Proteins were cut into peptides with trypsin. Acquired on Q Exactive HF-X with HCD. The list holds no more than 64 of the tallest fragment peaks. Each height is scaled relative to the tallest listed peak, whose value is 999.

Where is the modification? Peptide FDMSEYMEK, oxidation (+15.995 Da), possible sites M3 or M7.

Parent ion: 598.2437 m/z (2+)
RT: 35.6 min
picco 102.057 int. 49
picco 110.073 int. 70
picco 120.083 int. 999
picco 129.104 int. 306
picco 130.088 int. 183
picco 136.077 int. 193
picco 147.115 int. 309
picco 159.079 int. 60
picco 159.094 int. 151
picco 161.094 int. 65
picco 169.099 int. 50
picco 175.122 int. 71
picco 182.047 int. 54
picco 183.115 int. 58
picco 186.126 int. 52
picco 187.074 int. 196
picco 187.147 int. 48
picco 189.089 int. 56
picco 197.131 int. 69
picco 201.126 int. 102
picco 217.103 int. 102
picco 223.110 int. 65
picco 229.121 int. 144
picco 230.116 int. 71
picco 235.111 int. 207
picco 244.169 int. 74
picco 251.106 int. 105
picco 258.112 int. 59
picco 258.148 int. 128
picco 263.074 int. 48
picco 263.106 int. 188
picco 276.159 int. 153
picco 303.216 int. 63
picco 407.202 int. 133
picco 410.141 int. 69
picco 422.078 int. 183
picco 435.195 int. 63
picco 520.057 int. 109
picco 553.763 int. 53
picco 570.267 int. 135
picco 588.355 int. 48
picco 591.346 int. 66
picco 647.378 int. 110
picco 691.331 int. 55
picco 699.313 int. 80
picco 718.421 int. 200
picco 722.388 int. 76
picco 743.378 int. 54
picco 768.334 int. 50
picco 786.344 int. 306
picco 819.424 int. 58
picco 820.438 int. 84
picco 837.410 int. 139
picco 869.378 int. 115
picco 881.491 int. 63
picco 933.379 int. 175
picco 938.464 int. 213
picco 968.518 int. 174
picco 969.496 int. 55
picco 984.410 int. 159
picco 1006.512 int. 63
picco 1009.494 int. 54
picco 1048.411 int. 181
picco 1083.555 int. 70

M3 bears the modification, and the peptide is FDM[+15.9949]SEYMEK. M3, not M7, is consistent with y3 at 407.202, y4 at 570.267 and y6 at 786.344.

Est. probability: 0.99
Labelled peaks: 102.057: immonium E, 120.083: immonium F, 129.104: y1-H2O, 130.088: y1-NH3, 136.077: immonium Y, 147.115: y1, 235.111: a2, 258.148: y2-H2O, 263.074: int(DM[+15.9949]), 263.106: b2, 276.159: y2, 407.202: y3, 410.141: b3, 570.267: y4, 699.313: y5, 768.334: y6-H2O, 786.344: y6, 869.378: y7-CH4SO, 933.379: y7, 984.410: y8-CH4SO, 1048.411: y8